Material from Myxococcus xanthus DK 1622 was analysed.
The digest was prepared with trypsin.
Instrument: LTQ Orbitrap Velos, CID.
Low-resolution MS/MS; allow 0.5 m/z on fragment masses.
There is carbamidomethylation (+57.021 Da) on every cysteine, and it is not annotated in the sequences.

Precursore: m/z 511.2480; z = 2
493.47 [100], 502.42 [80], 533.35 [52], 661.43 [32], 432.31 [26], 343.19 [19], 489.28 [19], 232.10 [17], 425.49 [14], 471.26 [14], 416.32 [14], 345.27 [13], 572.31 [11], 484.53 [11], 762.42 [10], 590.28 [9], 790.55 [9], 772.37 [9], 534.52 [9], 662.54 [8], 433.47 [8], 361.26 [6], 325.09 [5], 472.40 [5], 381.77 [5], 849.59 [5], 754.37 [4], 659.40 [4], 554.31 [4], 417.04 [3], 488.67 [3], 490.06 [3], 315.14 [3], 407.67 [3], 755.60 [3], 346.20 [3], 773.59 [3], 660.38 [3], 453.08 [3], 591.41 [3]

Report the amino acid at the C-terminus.
The residue is arginine (R).

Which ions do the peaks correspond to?
345.27 (y3), 432.31 (y4), 533.35 (y5), 661.43 (y6), 762.42 (y7), 381.77 (y7^2+), 849.59 (y8), 425.49 (y8^2+), 361.26 (b4), 489.28 (b5), 590.28 (b6), 790.55 (b8), 416.32 (y8-H2O^2+), 343.19 (b4-H2O), 471.26 (b5-H2O), 572.31 (b6-H2O), 659.40 (b7-H2O), 772.37 (b8-H2O), 232.10 (a3 or y2), 502.42 (precursor-H2O^2+), 433.47 (y4 13C), 472.40 (b5-H2O 13C), 534.52 (y5 13C), 591.41 (b6 13C), 662.54 (y6 13C)

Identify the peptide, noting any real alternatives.
GDSTQTSLGR
Assignment confidence: 0.99
Alternative assignments: -

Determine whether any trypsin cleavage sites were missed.
No site was missed.

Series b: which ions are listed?
b4, b5, b6 and b8.

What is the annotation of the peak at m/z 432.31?
The signal at m/z 432.31 corresponds to y4, namely the last 4 residues (SLGR), charge 1+.

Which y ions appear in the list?
y3, y4, y5, y6, y7 and y8.